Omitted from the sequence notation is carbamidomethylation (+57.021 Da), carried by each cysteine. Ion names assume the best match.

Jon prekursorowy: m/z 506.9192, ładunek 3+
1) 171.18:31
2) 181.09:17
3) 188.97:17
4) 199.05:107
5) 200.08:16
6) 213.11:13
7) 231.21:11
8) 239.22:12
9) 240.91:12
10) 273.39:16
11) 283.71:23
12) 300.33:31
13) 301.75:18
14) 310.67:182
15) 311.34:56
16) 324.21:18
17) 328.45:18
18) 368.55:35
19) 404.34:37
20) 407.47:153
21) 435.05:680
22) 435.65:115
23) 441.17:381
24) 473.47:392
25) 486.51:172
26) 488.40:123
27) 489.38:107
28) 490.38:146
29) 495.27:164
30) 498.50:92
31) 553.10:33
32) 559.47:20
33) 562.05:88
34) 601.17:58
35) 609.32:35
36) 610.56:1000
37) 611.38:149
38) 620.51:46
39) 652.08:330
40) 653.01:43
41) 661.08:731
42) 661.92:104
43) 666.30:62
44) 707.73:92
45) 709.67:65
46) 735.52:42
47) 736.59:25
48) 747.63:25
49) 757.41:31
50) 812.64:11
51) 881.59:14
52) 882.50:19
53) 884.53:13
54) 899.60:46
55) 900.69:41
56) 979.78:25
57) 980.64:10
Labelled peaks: 404.34 (y3), 620.51 (y5), 735.52 (y6), 490.38 (y8++), 562.05 (y9++), 610.56 (y10++), 407.47 (y10+++), 661.08 (y11++), 709.67 (y12++), 473.47 (y12+++), 199.05 (b2), 300.33 (b3), 899.60 (b8), 652.08 (y11-H2O++), 435.05 (y11-H2O+++), 171.18 (a2), 441.17 (y11+++ or b8-H2O++), 736.59 (y6 iso1)
Proposed peptide: TPTPE(+14.02)PFDSETRK [good, 90%]
Modified residues: methylation on E5 | Error: -0.3 ppm | Intensity explained: 68% | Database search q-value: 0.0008

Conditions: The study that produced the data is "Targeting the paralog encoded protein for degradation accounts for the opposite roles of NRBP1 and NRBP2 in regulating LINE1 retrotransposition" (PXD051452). Species of origin: Homo sapiens. The protease used was trypsin. The fragment scans are low resolution (about ±0.5 m/z).